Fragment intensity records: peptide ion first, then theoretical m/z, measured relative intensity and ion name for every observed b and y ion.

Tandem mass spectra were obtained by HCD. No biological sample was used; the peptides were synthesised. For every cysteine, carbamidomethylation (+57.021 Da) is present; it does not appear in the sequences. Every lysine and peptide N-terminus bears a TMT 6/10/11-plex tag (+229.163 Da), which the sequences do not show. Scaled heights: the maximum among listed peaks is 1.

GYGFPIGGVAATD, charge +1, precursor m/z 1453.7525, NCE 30
  (287.192, 0.070) b1
  (450.255, 0.150) b2
  (507.276, 0.280) b3
  (590.278, 0.020) y7
  (654.345, 1.000) b4
  (751.398, 0.140) b5
  (800.415, 0.190) y9
  (864.482, 0.450) b6
  (921.503, 0.190) b7
  (947.483, 0.020) y10
  (978.525, 0.320) b8
  (1004.505, 0.020) y11
  (1077.593, 0.330) b9
  (1148.630, 0.290) b10
  (1219.667, 0.200) b11
  (1320.715, 0.090) b12

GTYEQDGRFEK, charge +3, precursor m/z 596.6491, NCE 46
  (287.192, 0.410) b1
  (376.276, 1.000) y1
  (388.239, 0.930) b2
  (433.258, 0.830) y5 2+
  (505.318, 0.720) y2
  (551.303, 0.900) b3
  (554.801, 0.080) y7 2+
  (568.780, 0.080) b8 2+
  (619.322, 0.070) y8 2+
  (652.387, 0.890) y3
  (680.345, 0.710) b4
  (808.404, 0.260) b5
  (923.431, 0.380) b6
  (980.452, 0.130) b7

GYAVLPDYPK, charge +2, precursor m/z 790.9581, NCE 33
  (287.192, 0.150) b1
  (376.276, 0.330) y1
  (424.739, 0.020) y5 2+
  (450.255, 0.280) b2
  (473.328, 0.900) y2
  (481.281, 0.010) y6 2+
  (521.292, 0.600) b3
  (620.361, 1.000) b4
  (636.392, 0.960) y3
  (733.445, 0.910) b5
  (751.419, 0.060) y4
  (848.472, 0.790) y5
  (945.524, 0.410) b7
  (961.556, 0.170) y6
  (1060.624, 0.050) y7
  (1108.588, 0.080) b8
  (1131.661, 0.040) y8

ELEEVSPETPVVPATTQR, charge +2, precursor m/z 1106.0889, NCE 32
  (175.119, 0.170) y1
  (303.178, 0.050) y2
  (359.213, 0.540) b1
  (404.225, 0.070) y3
  (472.297, 0.330) b2
  (505.273, 0.060) y4
  (576.310, 0.030) y5
  (601.339, 0.560) b3
  (673.363, 1.000) y6
  (730.382, 1.000) b4
  (772.431, 0.140) y7
  (829.450, 0.920) b5
  (871.500, 0.020) y8
  (916.482, 0.910) b6
  (968.552, 0.420) y9
  (1069.600, 0.230) y10
  (1142.578, 0.150) b8
  (1198.643, 0.040) y11
  (1243.625, 0.170) b9
  (1295.695, 0.470) y12
  (1382.727, 0.320) y13
  (1439.747, 0.060) b11
  (1481.796, 0.090) y14
  (1538.815, 0.100) b12
  (1610.838, 0.040) y15
  (1739.881, 0.020) y16

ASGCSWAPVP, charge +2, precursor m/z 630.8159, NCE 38
  (116.071, 0.610) y1
  (215.139, 0.050) y2
  (301.207, 0.070) b1
  (312.192, 0.100) y3
  (383.229, 0.030) y4
  (388.239, 0.090) b2
  (445.261, 0.080) b3
  (605.291, 0.370) b4
  (692.323, 1.000) b5
  (878.403, 0.630) b6
  (949.440, 0.850) b7
  (1046.493, 0.030) b8
  (1145.561, 0.050) b9

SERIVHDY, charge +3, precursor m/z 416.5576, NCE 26
  (182.081, 0.180) y1
  (297.108, 0.200) y2
  (301.677, 0.090) b3 2+
  (358.219, 0.030) b4 2+
  (401.714, 0.020) y6 2+
  (407.753, 0.350) b5 2+
  (434.167, 0.030) y3
  (446.245, 0.030) b2
  (476.282, 1.000) b6 2+
  (533.796, 0.680) b7 2+
  (646.320, 0.010) y5
  (814.498, 0.050) b5

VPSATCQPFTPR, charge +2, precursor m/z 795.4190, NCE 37
  (175.119, 0.060) y1
  (272.172, 0.110) y2
  (329.239, 0.660) b1
  (373.219, 0.020) y3
  (513.323, 0.030) b3
  (584.361, 0.050) b4
  (617.341, 0.150) y5
  (631.303, 0.020) y11 2+
  (685.408, 0.060) b5
  (745.399, 0.050) y6
  (845.439, 0.040) b6
  (905.430, 0.050) y7
  (973.497, 0.110) b7
  (1006.477, 0.050) y8
  (1077.515, 0.050) y9
  (1164.547, 0.090) y10
  (1261.599, 1.000) y11
  (1318.666, 0.010) b10

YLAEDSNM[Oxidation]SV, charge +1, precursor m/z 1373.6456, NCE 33
  (352.154, 0.020) y3
  (393.234, 0.500) b1
  (506.318, 0.530) b2
  (577.355, 0.410) b3
  (706.397, 0.420) b4
  (821.424, 1.000) b5
  (908.456, 0.230) b6
  (1022.499, 0.390) b7
  (1169.535, 0.050) b8
  (1256.567, 0.040) b9

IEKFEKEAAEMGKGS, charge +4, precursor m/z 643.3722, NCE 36
  (106.050, 0.010) y1
  (163.071, 0.020) y2
  (343.254, 0.210) b1
  (354.699, 0.040) y5 2+
  (415.281, 0.170) b3 2+
  (472.297, 0.170) b2
  (488.313, 0.100) b6 3+
  (488.815, 0.070) b4 2+
  (520.329, 0.120) y3
  (531.327, 0.450) b7 3+
  (553.337, 0.240) b5 2+
  (555.006, 0.370) b8 3+
  (577.351, 0.570) y4
  (578.685, 0.380) b9 3+
  (621.699, 1.000) b10 3+
  (665.379, 0.200) b11 3+
  (684.387, 0.070) b12 3+
  (700.397, 0.140) y13 3+
  (708.391, 0.410) y5
  (731.965, 0.020) b6 2+
  (733.408, 0.150) y10 2+
  (743.411, 0.200) y14 3+
  (796.487, 0.070) b7 2+
  (797.929, 0.050) y11 2+
  (803.472, 0.020) b13 3+
  (832.005, 0.050) b8 2+
  (837.434, 0.170) y6
  (867.524, 0.060) b9 2+
  (871.463, 0.060) y12 2+
  (908.471, 0.140) y7
  (932.045, 0.100) b10 2+
  (979.508, 0.140) y8
  (997.565, 0.020) b11 2+
  (1026.076, 0.030) b12 2+
  (1108.551, 0.030) y9

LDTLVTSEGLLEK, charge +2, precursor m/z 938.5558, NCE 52
  (343.254, 0.290) b1
  (376.276, 0.160) y1
  (458.281, 1.000) b2
  (459.279, 0.210) y6 2+
  (505.318, 0.040) y2
  (559.329, 0.350) b3
  (618.402, 0.020) y3
  (672.413, 0.130) b4
  (771.481, 0.040) b5

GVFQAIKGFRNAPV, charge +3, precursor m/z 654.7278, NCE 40
  (215.139, 1.000) y2
  (286.176, 0.040) y3
  (287.192, 0.360) b1
  (386.260, 0.540) b2
  (533.328, 0.380) b3
  (556.320, 0.100) y5
  (559.338, 0.160) y8 2+
  (601.887, 0.400) b7 2+
  (615.880, 0.100) y9 2+
  (630.397, 0.290) b8 2+
  (651.398, 0.070) y10 2+
  (661.387, 0.360) b4
  (703.932, 0.230) b9 2+
  (715.427, 0.110) y11 2+
  (732.424, 0.390) b5
  (760.410, 0.300) y7
  (788.962, 0.200) y12 2+
  (838.496, 0.060) y13 2+
  (839.004, 0.140) b11 2+
  (845.508, 0.210) b6
  (874.522, 0.090) b12 2+
  (1117.668, 0.100) y8
  (1301.789, 0.070) y10